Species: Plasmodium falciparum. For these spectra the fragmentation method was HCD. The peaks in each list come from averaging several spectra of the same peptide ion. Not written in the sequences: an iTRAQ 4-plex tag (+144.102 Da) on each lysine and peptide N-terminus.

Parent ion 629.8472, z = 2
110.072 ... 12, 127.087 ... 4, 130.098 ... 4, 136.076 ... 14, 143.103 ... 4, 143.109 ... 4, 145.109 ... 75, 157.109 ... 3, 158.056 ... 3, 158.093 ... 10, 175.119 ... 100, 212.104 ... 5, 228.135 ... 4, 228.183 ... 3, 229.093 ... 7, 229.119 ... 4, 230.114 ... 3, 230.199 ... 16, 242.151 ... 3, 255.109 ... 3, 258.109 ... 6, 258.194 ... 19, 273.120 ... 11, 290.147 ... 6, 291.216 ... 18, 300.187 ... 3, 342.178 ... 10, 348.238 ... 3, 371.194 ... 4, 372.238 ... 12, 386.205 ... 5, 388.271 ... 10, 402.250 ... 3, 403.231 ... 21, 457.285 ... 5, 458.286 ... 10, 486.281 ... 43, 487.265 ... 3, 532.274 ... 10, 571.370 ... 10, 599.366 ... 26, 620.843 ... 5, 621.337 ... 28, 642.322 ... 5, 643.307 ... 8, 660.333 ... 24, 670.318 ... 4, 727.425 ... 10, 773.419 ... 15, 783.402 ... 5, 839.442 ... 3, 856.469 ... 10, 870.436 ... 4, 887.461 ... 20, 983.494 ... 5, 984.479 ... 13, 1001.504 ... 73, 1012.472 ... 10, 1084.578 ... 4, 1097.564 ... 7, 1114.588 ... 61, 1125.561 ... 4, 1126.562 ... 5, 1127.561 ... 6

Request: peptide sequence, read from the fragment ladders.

The precursor is at m/z 629.8472, its charge is 2+, and its neutral mass is 1257.680 Da.

y series, C-terminal residue first, counted from water plus a proton (19.018):
y1 175.119: +156.101 = R
y2 290.147: +115.028 = D
y3 403.231: +113.084 = L/I
y4 532.274: +129.043 = E
y5 660.333: +128.059 = Q
y6 773.419: +113.086 = L/I
y7 887.461: +114.042 = N
y8 1001.504: +114.043 = N
MH+ minus the last y ion: 257.18 = L/I with the terminal +144.10

b series from the N-terminal end, starting value H+ (1.007):
b1 258.194: +257.187 = L/I with the terminal +144.10
b2 372.238: +114.044 = N
b3 486.281: +114.043 = N
b4 599.366: +113.085 = L/I
b5 727.425: +128.059 = Q
b6 856.469: +129.044 = E
b8 1084.578: +228.109 = maybe D + L/I, or E + V, or M + P; order not shown
From the last b ion to the whole peptide (MH+ - H2O): 156.10 = R

The match is the peptide INNIQELDR. Its calculated mass is 1257.680 Da. These steps cannot tell L from I.

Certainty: 0.99
Ion assignments:
y1	175.119
y2	290.147
y3	403.231
y4	532.274
y5	660.333
y6	773.419
y7	887.461
y8	1001.504
b1	258.194
b2	372.238
b3	486.281
b4	599.366
b5	727.425
b6	856.469
b8	1084.578
y1-H2O	157.109
y1-NH3	158.093
y2-NH3	273.120
y3-NH3	386.205
y5-H2O	642.322
y5-NH3	643.307
y7-NH3	870.436
y8-H2O	983.494
y8-NH3	984.479
b6-NH3	839.442
a1	230.199
a3	458.286
a4	571.370
prec-H2O^2+	620.843
prec-NH3^2+	621.337
NI internal	228.135
NN internal	229.093
LD internal	229.119
QE-CO internal	230.114
IQ internal	242.151
QE internal	258.109
NNI internal	342.178
IQE internal	371.194
intact tag	145.109